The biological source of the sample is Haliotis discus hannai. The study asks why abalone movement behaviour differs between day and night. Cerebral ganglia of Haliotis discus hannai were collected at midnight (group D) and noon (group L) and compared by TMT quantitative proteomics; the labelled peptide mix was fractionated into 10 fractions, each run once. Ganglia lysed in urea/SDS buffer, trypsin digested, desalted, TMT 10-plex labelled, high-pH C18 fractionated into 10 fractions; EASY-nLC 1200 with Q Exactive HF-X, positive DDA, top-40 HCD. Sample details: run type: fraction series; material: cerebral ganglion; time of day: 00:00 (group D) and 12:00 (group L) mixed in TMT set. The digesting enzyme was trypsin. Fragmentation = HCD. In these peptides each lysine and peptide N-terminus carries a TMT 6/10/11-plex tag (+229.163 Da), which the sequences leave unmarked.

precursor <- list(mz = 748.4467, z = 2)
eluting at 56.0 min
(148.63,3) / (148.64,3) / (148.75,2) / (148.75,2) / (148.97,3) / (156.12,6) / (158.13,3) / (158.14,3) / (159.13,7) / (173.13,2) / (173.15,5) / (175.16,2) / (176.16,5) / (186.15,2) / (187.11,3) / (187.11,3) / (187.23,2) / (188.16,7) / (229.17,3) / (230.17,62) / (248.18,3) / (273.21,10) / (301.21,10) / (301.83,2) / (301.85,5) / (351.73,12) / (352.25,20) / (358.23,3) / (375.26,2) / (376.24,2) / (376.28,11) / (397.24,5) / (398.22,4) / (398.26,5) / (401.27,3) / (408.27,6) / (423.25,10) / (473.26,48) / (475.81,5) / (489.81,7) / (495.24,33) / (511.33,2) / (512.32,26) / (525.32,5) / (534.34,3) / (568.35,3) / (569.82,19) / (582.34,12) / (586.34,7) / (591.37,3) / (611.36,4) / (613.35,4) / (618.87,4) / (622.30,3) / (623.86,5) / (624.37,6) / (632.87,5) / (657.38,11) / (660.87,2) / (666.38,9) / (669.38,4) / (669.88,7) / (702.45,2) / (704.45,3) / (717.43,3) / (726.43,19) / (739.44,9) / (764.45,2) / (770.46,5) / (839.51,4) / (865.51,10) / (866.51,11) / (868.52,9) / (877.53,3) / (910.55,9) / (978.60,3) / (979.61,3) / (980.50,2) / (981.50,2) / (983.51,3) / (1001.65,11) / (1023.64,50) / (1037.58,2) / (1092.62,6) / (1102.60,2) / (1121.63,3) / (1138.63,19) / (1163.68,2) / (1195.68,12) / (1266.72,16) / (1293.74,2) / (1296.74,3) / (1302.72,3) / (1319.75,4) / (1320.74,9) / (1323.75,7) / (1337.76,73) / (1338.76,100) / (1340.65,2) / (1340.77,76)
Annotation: none
Candidate: no reliable match
Neutral mass: 1494.879 Da